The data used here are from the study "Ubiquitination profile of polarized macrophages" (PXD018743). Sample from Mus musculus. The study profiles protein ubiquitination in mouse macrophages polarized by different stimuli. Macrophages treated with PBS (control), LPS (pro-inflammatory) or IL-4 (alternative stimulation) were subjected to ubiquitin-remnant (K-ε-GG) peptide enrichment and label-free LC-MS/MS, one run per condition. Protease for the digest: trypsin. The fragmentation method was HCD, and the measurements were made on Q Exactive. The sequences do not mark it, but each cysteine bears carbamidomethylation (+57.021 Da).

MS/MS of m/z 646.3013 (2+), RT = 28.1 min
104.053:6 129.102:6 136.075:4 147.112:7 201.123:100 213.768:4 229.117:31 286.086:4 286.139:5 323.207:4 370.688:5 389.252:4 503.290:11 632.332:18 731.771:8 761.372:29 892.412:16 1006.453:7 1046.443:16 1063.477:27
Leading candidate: DLGNMEENK[GG]K (near certain, 99%)
PTMs: a diglycine remnant of ubiquitin on K9; Molecular formula: C51H86N16O21S; Theoretical neutral mass: 1290.5874 Da; Intensity explained: 91%; Cleavages seen: 8 of 9; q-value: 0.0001; Source protein: CD166 antigen (Alcam, Q61490); Position in protein: 564-573; Taxon: Mus musculus
Assigned peaks: 201.123 a2 | 229.117 b2 | 761.372 y5 | 1063.477 y8 | 632.332 y4 | 892.412 y6 | 1046.443 y8-17 | 503.290 y3 | 147.112 y1 | 1006.453 y7 | 129.102 y1-18 | 104.053 imm M | 286.139 b3 | 389.252 y2